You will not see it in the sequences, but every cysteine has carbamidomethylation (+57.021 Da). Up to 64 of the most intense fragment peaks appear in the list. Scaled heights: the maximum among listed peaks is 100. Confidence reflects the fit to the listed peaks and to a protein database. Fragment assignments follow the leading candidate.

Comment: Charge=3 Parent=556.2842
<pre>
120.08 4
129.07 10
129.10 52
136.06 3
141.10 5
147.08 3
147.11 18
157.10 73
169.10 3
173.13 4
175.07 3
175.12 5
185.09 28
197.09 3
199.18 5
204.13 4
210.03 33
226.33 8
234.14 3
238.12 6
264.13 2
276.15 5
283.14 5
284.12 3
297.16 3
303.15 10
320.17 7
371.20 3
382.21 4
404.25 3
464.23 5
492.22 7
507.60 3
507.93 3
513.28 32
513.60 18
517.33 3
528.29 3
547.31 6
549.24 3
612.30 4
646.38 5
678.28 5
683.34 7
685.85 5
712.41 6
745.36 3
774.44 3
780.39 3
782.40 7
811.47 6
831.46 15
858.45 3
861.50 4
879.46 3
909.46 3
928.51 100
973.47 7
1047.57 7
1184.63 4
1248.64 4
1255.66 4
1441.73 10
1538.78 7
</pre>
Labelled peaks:
- 147.11: y1 +K
- 276.15: y2 +E
- 404.25: y3 +K
- 517.33: y4 +L
- 861.50: y8
- 1047.57: y10 +GE
- 1184.63: y11 +H
- 1255.66: y12 +A
- 685.85: y13++ +D
- 1441.73: y14 +A
- 1538.78: y15 +P
- 513.60: y15+++
- 129.07: b2 +GA
- 297.16: b4 +PA
- 129.10: y1-H2O
Assignment: GAPADAHGEGSSLLKEK
Chance of being right: 90%
Modified residues: none; Mass error: -0.9 ppm; Matched intensity: 24%; Bond coverage: 11 of 16; Protein: Oxidation resistance protein 1 (Oxr1, Q4V8B0); Protein positions: 526-542; Taxon: Rattus norvegicus; Residues the ladder does not order: G1-A2, G8-E9, G10-L13
Likely interfering peptide: SPPGQVTEAVK, 2+, precursor 556.80. Ions: b2 185.09, y5 547.31, y6 646.38, y7 774.44, y8 831.46, y9 928.51

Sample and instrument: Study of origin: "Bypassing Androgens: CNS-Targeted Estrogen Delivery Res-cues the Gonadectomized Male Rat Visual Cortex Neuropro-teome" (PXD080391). The material is from Rattus norvegicus. Recorded for this sample: strain: Brown Norway; material: visual cortex. Proteolysis was carried out with trypsin. Instrument | Orbitrap Exploris 480.